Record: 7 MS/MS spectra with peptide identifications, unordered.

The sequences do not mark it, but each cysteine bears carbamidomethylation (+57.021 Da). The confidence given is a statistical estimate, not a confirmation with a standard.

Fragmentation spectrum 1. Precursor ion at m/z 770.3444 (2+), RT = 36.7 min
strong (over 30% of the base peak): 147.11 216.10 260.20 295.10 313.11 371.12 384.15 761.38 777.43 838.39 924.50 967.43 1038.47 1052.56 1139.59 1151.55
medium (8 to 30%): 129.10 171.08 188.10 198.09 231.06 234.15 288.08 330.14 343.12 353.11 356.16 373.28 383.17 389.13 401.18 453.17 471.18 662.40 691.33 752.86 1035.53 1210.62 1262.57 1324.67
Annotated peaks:
y1: 147.11
y2: 234.15
y6: 691.33
y7: 838.39
y8: 967.43
y9: 1038.47
y10: 1151.55
b2: 231.06
b3: 288.08
b4: 389.13
y1-H2O: 129.10
b4-H2O: 371.12
Proposed peptides:
- DDGTLAEFNEDVSK (99%)

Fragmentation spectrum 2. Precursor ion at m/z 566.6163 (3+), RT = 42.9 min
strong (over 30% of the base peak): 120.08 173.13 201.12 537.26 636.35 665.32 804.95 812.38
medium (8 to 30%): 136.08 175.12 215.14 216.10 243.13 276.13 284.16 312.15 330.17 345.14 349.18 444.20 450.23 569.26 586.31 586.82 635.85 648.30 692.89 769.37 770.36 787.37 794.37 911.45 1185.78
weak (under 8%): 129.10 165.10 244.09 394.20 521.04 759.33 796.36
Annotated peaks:
y1: 175.12
y3: 349.18
y4: 450.23
y5: 537.26
y6: 665.32
y7: 812.38
y8: 911.45
b2: 201.12
b3: 330.17
b7: 787.37
y6-NH3: 648.30
y7-H2O: 794.37
y10-NH3²⁺: 569.26
b3-H2O: 312.15
b7-H2O: 769.37
a2: 173.13
LT internal: 215.14
TN internal: 216.10
LE internal: 243.13
NE internal: 244.09
FQ internal: 276.13
TNE internal: 345.14
Imm-F: 120.08
Proposed peptides:
- SLELTNEVFQSTSSR (99%)

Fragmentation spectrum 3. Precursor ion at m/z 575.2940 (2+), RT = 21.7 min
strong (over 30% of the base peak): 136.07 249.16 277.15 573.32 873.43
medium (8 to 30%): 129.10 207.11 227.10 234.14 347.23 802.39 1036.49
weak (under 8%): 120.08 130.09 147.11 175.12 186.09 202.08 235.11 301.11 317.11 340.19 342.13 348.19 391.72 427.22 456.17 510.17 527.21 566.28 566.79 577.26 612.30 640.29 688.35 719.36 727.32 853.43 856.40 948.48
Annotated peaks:
y1: 147.11
y2: 234.14
y3: 347.23
y5: 573.32
y6: 688.35
y7: 802.39
y8: 873.43
y9: 1036.49
b2: 277.15
b3: 348.19
b5: 577.26
y1-H2O: 129.10
y1-NH3: 130.09
y8-NH3: 856.40
a2: 249.16
parent-H2O²⁺: 566.28
AN internal: 186.09
YA-CO internal: 207.11
PE internal: 227.10
YA internal: 235.11
AND internal: 301.11
PEI internal: 340.19
DPE internal: 342.13
PEIS internal: 427.22
NDPE internal: 456.17
Imm-Y: 136.07
Proposed peptides:
- LYANDPEISK (99%)

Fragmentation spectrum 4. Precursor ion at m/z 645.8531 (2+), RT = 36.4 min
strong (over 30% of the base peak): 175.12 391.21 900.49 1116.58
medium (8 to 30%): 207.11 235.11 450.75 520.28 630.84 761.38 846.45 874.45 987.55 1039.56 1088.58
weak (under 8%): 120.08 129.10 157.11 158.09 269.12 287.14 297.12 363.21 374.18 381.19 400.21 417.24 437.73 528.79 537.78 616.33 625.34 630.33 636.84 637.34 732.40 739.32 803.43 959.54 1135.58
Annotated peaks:
y1: 175.12
y3: 417.24
y6: 732.40
y7: 803.43
y8: 900.49
y8²⁺: 450.75
b2: 235.11
b3: 391.21
b6: 630.33
b7: 761.38
b7²⁺: 381.19
b8: 874.45
b8²⁺: 437.73
b9: 987.55
b10: 1116.58
y1-H2O: 157.11
y1-NH3: 158.09
y3-NH3: 400.21
y9-NH3: 1039.56
y9-NH3²⁺: 520.28
b3-NH3: 374.18
a2: 207.11
a3: 363.21
a9: 959.54
a10: 1088.58
parent-H2O²⁺: 636.84
parent-NH3²⁺: 637.34
Imm-F: 120.08
Proposed peptides:
- SFRPAAMIIER (99%)

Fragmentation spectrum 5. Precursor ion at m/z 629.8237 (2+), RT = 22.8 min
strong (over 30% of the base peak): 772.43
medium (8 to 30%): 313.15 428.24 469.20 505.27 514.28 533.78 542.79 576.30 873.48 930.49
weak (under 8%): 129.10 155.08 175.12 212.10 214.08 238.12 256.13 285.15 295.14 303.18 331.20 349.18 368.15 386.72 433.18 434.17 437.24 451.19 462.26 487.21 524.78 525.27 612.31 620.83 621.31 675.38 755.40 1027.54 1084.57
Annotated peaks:
y1: 175.12
y3: 349.18
y4: 462.26
y5: 576.30
y6: 675.38
y7: 772.43
y7²⁺: 386.72
y8: 873.48
y8²⁺: 437.24
y9: 930.49
y10: 1027.54
y10²⁺: 514.28
y11: 1084.57
y11²⁺: 542.79
b6: 487.21
y7-NH3: 755.40
y8-H2O²⁺: 428.24
y10-H2O²⁺: 505.27
y11-H2O²⁺: 533.78
b3-H2O: 214.08
b5-H2O: 368.15
b6-H2O: 469.20
parent-NH3²⁺: 621.31
GP internal: 155.08
GPG internal: 212.10
PGT-H2O internal: 238.12
PGT internal: 256.13
GPGT internal: 313.15
Proposed peptides:
- SSGPGTPVNLSSR (99%)

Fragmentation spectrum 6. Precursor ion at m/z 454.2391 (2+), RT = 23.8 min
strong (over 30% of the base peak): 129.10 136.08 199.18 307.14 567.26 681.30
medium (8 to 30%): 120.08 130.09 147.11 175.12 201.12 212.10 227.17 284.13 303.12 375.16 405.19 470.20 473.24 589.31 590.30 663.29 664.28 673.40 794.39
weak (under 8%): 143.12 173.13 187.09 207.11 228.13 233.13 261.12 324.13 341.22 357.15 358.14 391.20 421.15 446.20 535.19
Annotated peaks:
y1: 147.11
y2: 307.14
y3: 470.20
y4: 567.26
y4²⁺: 284.13
y5: 681.30
y6: 794.39
b2: 227.17
b3: 341.22
y1-H2O: 129.10
y1-NH3: 130.09
y5-NH3: 664.28
a2: 199.18
NP internal: 212.10
LN internal: 228.13
PY-CO internal: 233.13
PY internal: 261.12
NPY internal: 375.16
PYC internal: 421.15
NPYC internal: 535.19
Imm-Y: 136.08
Proposed peptides:
- LLNPYCK (99%)

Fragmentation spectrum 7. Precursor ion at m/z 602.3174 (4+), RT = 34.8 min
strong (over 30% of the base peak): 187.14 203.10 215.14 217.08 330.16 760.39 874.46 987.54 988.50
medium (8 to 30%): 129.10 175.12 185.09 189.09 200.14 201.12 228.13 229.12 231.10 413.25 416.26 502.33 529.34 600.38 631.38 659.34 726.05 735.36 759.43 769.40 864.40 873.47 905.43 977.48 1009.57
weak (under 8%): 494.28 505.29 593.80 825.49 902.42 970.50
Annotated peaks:
y1: 175.12
y4: 416.26
y5: 529.34
y6: 600.38
y8: 825.49
y8²⁺: 413.25
y10: 1009.57
y10²⁺: 505.29
y20³⁺: 726.05
b2: 231.10
a2: 203.10
Proposed peptides:
- TEELQHM(ox)ALEAKPSPQALGALR (90%)

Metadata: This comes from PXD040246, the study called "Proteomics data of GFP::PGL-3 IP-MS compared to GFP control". The specimen is from Caenorhabditis elegans. Immunoprecipitation-mass spectrometry was used to identify protein components of PGL granules in heat-stressed Caenorhabditis elegans embryos. GFP::PGL-3 was pulled down with GFP-Trap beads from extracts of embryos grown at 26 °C and compared with a GFP-only control pull-down. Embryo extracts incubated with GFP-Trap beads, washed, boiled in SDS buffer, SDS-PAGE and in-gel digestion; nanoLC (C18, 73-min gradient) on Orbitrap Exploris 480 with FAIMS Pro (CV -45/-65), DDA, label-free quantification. The peptides come from proteins digested with trypsin. MS2 spectra: HCD, acquired on Orbitrap Exploris 480.